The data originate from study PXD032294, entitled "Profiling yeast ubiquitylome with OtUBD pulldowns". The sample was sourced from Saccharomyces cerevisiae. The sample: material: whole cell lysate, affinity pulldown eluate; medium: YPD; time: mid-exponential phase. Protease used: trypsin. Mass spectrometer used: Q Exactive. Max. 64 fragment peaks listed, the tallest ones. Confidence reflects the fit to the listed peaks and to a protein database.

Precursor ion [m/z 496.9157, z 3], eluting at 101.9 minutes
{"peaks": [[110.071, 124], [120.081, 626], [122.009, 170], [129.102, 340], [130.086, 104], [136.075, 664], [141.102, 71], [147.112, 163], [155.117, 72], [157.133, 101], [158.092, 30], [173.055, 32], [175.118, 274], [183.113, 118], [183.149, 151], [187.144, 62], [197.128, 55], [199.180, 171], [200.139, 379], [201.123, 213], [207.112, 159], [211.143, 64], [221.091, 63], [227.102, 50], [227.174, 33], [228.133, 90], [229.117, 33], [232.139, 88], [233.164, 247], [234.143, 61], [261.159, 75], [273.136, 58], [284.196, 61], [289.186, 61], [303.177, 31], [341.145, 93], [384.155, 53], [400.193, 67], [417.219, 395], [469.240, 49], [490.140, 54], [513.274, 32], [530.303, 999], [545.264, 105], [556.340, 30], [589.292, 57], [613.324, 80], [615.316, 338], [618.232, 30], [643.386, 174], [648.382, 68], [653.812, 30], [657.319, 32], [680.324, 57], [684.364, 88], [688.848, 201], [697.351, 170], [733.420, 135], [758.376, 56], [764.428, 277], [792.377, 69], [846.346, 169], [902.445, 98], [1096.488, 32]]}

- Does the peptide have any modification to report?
  Yes, specifically methylthio (MMTS) blocking on C7.

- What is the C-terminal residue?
  R = arginine.

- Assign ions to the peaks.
  * 530.303 = y4
* 417.219 = y3
* 175.118 = y1
* 201.123 = a2
* 643.386 = y5
* 697.351 = b6
* 846.346 = b7
* 341.145 = PEN internal
* 792.377 = y6
* 400.193 = y3-NH3
* 680.324 = b6-NH3
* 490.140 = PENC(mmts) internal
* 469.240 = KPEN internal
* 229.117 = b2
* 513.274 = y4-NH3
* 303.177 = y2
* 158.092 = y1-NH3

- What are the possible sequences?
  DLKPENC(mmts)LLNQR [firm]